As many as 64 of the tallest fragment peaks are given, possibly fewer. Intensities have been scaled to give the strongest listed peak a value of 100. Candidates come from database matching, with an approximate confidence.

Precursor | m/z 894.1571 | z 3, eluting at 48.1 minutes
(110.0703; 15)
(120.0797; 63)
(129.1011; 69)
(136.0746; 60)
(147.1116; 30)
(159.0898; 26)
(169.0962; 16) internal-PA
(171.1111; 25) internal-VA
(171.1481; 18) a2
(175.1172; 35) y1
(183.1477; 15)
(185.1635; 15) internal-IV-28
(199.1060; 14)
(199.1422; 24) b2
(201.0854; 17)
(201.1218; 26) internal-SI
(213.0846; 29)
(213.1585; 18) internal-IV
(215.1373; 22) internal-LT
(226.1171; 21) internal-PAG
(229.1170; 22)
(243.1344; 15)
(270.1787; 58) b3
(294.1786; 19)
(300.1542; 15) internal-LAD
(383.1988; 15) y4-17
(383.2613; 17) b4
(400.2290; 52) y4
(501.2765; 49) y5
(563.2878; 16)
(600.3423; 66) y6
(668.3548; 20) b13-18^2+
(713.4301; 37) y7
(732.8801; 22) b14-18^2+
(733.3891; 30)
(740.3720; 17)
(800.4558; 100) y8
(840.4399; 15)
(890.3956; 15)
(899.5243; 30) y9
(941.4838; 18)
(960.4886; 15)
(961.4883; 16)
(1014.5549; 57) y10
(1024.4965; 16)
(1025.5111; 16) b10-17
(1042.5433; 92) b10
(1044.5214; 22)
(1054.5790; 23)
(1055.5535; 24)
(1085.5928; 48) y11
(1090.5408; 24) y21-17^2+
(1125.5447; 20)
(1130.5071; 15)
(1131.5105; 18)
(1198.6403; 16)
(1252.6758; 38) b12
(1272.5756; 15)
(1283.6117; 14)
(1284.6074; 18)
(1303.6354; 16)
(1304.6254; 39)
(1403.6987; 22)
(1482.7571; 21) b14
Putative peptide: VVALTGRDETPITELADVSIVTPAGR
Estimated confidence: 99%
Molecular formula: C116H198N32O40 | Calculated mass: 2679.4443 Da | Precursor mass error: +1.9 ppm | Bond coverage: 15 of 25 | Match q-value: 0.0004 | Precursor neutral mass: 2679.449 Da | Residues the ladder does not order: T5-T10, P11-I12, T13-E14, P23-G25
Probably co-isolated: TPFAVM[Oxidation]TWFQPQYR, 2+, precursor 894.44. Ions: 199.11 b2 | 563.29 y4 | 1024.50 y7 | 1125.54 y8 | 1272.58 y9

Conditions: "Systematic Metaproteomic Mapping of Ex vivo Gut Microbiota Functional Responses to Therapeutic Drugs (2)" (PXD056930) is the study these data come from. The sample: organism: human gut metagenome; material: feces (ex vivo cultured gut microbiota). The proteins underwent trypsin digestion. Fragmentation by HCD; spectra measured on Orbitrap Exploris 480.